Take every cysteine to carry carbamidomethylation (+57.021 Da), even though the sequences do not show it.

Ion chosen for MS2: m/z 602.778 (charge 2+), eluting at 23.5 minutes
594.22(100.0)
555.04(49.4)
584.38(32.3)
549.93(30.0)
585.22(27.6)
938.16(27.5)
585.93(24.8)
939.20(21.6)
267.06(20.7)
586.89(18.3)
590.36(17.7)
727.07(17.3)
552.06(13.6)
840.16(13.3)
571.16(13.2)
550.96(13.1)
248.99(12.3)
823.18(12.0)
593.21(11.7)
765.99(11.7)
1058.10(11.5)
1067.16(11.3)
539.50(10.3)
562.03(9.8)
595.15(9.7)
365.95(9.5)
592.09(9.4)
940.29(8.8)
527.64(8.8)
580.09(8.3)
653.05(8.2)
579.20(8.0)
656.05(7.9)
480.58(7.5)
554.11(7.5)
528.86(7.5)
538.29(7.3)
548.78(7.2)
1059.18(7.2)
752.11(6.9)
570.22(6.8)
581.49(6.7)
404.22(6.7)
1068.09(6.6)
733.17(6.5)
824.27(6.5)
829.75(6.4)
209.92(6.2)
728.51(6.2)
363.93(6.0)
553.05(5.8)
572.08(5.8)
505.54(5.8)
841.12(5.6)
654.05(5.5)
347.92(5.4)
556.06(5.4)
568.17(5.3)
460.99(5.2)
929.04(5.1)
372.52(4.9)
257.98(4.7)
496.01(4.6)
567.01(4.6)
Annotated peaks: 248.99 b2-H2O, 257.98 y2-H2O, 267.06 b2, 363.93 b3-H2O, 496.01 a5, 552.06 y4, 553.05 y4 13C, 653.05 b6, 752.11 y6, 765.99 b7, 823.18 y7, 824.27 y7 13C, 929.04 b8, 938.16 y8, 1058.10 b9, 1059.18 b9 13C, 1067.16 y9, 1068.09 y9 13C
Rank 1: HEDAAELYEK - confident, 99%
Modifications: none
Molecular formula: C52H77N13O20
Monoisotopic mass: 1203.5408 Da
Explained intensity: 23%
Bonds covered: 8 of 9
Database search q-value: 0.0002
Order not fixed by the main ion series: A5-E6

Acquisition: Proteins were digested with trypsin. Fragmentation by CID. Fragments were measured at unit resolution, so match them within 0.5 m/z.